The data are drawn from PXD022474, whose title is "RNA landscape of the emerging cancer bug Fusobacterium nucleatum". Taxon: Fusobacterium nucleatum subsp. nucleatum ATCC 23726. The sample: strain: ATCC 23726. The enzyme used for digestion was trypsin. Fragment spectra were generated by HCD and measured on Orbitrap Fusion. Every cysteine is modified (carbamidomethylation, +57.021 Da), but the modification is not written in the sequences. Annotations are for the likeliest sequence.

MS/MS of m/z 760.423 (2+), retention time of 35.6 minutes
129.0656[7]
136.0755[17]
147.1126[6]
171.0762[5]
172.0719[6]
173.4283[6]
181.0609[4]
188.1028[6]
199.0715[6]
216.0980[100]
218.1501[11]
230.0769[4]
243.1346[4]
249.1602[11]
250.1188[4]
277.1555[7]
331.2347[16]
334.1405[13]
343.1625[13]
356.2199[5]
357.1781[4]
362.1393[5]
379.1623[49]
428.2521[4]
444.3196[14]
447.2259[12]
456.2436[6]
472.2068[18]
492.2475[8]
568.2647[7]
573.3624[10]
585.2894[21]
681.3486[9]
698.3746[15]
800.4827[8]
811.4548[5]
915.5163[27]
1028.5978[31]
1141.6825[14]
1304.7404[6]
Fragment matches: 216.10 b2+; 379.16 b3+; 1028.60 y9+; 915.52 y8+; 472.21 int DNIE; 136.08 immonium Y; 331.23 y3+; 1141.68 y10+; 444.32 y4+; 343.16 int IDN; 249.16 int YL-CO; 218.15 y2+; 573.36 y5+; 800.48 y7+; 492.25 b4+; 277.16 int YL; 147.11 y1+; 456.24 int LIDN; 188.10 a2+; 1304.74 y11+; 199.07 b2-NH3+; 362.14 b3-NH3+; 356.22 int IEI; 230.08 int DN; 357.18 int NIE; 243.13 int IE
Proposed peptide: TNYLIDNIEILAK (0.99)
Modified residues: none; From protein: Glutamate-1-semialdehyde 2,1-aminomutase (hemL, Q8RFY7); Protein positions: 330-342; Order not fixed by the main ion series: T1-N2, N7-I8